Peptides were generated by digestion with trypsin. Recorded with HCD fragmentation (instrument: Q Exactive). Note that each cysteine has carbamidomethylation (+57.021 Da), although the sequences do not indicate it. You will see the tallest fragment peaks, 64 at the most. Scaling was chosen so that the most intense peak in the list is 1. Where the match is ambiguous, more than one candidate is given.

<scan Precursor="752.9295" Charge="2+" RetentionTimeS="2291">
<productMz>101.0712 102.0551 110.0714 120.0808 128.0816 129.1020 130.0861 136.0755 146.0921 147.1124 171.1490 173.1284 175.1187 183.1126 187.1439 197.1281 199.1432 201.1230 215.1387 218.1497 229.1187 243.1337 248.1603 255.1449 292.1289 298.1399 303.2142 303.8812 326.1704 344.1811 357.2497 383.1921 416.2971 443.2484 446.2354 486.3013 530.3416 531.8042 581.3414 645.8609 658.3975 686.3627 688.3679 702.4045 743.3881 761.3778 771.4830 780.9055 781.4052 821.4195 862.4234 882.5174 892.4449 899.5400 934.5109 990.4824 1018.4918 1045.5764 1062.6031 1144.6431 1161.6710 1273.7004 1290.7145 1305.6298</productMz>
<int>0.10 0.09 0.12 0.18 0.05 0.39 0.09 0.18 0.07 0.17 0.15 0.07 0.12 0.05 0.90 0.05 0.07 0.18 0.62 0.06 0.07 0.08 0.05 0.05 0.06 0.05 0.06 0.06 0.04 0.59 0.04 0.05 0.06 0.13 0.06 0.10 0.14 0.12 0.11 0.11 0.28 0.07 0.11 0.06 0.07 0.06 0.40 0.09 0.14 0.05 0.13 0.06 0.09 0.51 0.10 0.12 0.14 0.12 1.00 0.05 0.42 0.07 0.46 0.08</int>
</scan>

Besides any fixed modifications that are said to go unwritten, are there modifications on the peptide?
None.

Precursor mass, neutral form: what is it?
Neutral mass: 1503.844 Da; formula: (m/z − 1.00728) × 2.

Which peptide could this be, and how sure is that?
TLEVYQLQNLRK - 99%

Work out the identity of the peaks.
1062.6031 -> y8 | 187.1439 -> a2 | 215.1387 -> b2 | 344.1811 -> b3 | 899.5400 -> y7 | 1290.7145 -> y10 | 1161.6710 -> y9 | 771.4830 -> y6 | 129.1020 -> y1-H2O | 658.3975 -> y5 | 136.0755 -> imm(Y) | 201.1230 -> internal EV-CO | 147.1124 -> y1 | 530.3416 -> y4 | 443.2484 -> b4 | 531.8042 -> y8 2+ | 1045.5764 -> y8-NH3 | 645.8609 -> y10 2+ | 581.3414 -> y9 2+ | 101.0712 -> imm(Q) | 102.0551 -> imm(E) | 130.0861 -> y1-NH3 | 243.1337 -> internal LE | 229.1187 -> internal EV | 882.5174 -> y7-NH3 | 292.1289 -> internal YQ | 416.2971 -> y3 | 303.2142 -> y2 | 702.4045 -> y11 2+ | 1144.6431 -> y9-NH3 | 197.1281 -> b2-H2O | 326.1704 -> b3-H2O